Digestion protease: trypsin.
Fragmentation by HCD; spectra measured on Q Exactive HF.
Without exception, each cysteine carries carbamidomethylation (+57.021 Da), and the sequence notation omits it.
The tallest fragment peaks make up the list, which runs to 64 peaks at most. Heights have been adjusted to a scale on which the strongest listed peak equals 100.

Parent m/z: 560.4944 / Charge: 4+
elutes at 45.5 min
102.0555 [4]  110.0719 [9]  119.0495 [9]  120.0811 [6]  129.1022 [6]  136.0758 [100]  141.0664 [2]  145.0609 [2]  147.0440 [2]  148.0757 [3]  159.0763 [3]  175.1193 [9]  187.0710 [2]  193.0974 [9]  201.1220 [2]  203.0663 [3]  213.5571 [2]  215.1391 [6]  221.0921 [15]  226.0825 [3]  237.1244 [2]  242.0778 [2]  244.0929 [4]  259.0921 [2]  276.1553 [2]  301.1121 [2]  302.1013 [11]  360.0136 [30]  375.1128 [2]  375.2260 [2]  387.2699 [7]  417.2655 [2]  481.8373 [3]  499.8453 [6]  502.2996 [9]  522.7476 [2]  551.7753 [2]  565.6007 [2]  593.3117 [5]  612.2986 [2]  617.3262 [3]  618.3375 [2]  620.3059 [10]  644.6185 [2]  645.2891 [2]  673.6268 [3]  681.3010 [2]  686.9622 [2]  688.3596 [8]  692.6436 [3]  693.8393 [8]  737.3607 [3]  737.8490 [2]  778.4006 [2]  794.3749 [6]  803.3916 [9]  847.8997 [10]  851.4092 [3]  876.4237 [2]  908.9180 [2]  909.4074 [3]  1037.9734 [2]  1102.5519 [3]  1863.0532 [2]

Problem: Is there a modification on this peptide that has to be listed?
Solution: Modifications to report: none.

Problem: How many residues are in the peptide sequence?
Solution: A total of 20 residues.

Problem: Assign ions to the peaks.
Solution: y1 +R = 175.1193, y3 +VL = 387.2699, y4 +D = 502.2996, y5 +D = 617.3262, y6 +A = 688.3596, y7 +D = 803.3916, y10 +NGK = 1102.5519, y10²⁺ = 551.7753, y11²⁺ +H = 620.3059, y12²⁺ +F = 693.8393, y13²⁺ +S = 737.3607, y14²⁺ +N = 794.3749, y15²⁺ +N = 851.4092, y16²⁺ +D = 908.9180, y17³⁺ +D = 644.6185, y18³⁺ +S = 673.6268, y19³⁺ +G = 692.6436, b2 +YG = 221.0921, a2 = 193.0974, int GS = 145.0609, int DA-CO = 159.0763, int DA = 187.0710, int SD = 203.0663, int GSDD = 375.1128, imm(H) = 110.0719, imm(F) = 120.0811, imm(Y) = 136.0758

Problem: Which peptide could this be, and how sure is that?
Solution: YGSDDNNSFHNGKDADDVLR (confidence 99%)